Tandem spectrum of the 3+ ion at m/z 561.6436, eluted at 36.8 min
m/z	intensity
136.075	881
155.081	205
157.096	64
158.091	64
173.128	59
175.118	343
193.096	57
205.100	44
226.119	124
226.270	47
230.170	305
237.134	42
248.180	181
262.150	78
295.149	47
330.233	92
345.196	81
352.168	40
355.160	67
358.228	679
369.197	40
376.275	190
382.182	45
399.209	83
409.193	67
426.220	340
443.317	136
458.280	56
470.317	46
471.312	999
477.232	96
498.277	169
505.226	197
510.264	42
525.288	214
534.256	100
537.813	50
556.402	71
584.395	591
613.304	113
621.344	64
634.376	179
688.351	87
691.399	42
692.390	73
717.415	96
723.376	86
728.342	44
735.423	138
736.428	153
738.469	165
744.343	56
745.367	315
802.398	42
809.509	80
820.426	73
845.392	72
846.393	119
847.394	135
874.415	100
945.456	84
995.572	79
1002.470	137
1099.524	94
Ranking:
* (tmt)-QLLPGAEGYVGGHR | 99%
Modifications: a TMT 6/10/11-plex tag on the N-terminus | Molecular formula: C72[13C]4H120N21[15N]O21 | Calculated monoisotopic mass: 1681.9103 Da | Error: -0.8 ppm | Intensity explained: 68% | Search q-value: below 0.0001 | Neutral mass: 1681.909 Da
Fragment annotation: 136.075: immonium Y; 155.081: int PG; 157.096: int VG; 158.091: y1-NH3; 175.118: y1; 205.100: y4-NH3 2+; 226.119: int PGA; 230.170: cleaved tag; 295.149: y2-NH3; 330.233: a1; 355.160: int PGAE; 358.228: b1; 369.197: y3; 409.193: y4-NH3; 426.220: y4; 443.317: a2; 471.312: b2; 525.288: y5; 556.402: a3; 584.395: b3; 688.351: y6; 728.342: y7-NH3; 738.469: b5; 745.367: y7; 809.509: b6; 874.415: y8; 945.456: y9; 995.572: b8; 1002.470: y10; 1099.524: y11

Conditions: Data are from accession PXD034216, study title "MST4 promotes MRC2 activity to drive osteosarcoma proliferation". Sampled organism(s): Homo sapiens. Sample details: strain: SaOS-2; material: osteosarcoma cells; tmt mix: MST4 overexpression and empty vector control, three replicates each. The protease used was trypsin. Which instrument and fragmentation? Orbitrap Fusion and HCD.